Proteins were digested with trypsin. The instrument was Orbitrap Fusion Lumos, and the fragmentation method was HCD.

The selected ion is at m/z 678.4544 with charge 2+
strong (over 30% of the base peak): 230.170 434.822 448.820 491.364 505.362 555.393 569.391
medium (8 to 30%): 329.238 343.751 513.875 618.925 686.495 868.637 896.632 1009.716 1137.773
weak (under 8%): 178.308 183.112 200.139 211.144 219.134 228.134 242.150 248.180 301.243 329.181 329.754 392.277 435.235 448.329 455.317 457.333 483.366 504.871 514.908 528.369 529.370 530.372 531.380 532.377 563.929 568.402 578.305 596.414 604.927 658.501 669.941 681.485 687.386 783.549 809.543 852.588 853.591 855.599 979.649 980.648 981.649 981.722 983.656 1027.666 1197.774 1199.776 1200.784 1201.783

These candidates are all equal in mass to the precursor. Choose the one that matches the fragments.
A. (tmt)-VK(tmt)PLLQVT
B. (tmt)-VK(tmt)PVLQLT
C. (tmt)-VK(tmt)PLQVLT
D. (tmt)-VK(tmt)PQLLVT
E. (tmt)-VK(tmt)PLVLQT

Result: A, (tmt)-VK(tmt)PLLQVT. How many b and y ions match? 12 for A, 5 for B, 7 for C, 8 for D and 7 for E.

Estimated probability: 99%
What each peak is: 200.139 internal QV-CO, 211.144 internal PL, 219.134 y2+, 228.134 internal QV, 230.170 tag ion, 242.150 internal LQ, 301.243 a1+, 329.181 y3-H2O+, 329.238 b1+, 448.820 b4++, 455.317 internal K(tmt)P, 505.362 b5++, 568.402 internal K(tmt)PL, 569.391 b6++, 618.925 b7++, 658.501 a2+, 669.941 precursor-NH3++, 681.485 internal K(tmt)PLL, 686.495 b2+, 783.549 b3+, 868.637 a4+, 896.632 b4+, 981.722 a5+, 1009.716 b5+, 1027.666 y7+, 1137.773 b6+